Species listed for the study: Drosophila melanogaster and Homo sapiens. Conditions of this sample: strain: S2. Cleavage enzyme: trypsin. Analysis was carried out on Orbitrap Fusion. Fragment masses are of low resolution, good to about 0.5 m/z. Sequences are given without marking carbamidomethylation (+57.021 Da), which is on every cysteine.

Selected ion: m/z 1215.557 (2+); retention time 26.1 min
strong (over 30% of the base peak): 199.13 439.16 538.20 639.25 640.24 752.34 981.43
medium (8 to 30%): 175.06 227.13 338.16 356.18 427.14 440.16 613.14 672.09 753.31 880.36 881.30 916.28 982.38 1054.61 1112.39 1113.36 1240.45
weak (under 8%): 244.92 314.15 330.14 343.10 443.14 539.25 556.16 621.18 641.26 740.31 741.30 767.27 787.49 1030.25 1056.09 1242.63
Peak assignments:
y3 439.16
y5 639.25
a2 199.13
y5 isotope 640.24
y8 981.43
y6 752.34
y4 538.20
y3 isotope 440.16
y7 880.36
y1 175.06
b2 227.13
y9 1112.39
y8 isotope 982.38
b3-H2O or y2 338.16
y6 isotope 753.31
b3 356.18
y9 isotope 1113.36
b4 427.14
y7 isotope 881.30
b8 916.28
y10 1240.45
b5 556.16
y4 isotope 539.25
b9 1030.25
b7-H2O 767.27
Assignment: LIEAEDNMNCQMTQITVTYR (prob. 99%)
Mods: only the fixed ones | Chemical formula: C100H164N28O36S3 | Calculated monoisotopic mass: 2429.1025 Da | Explained intensity: 85% | Bonds covered: 15 of 19 | Taxon: Drosophila melanogaster | Observed mass: 2429.099 Da | Order not shown by the fragments: D6-M8, T18-Y19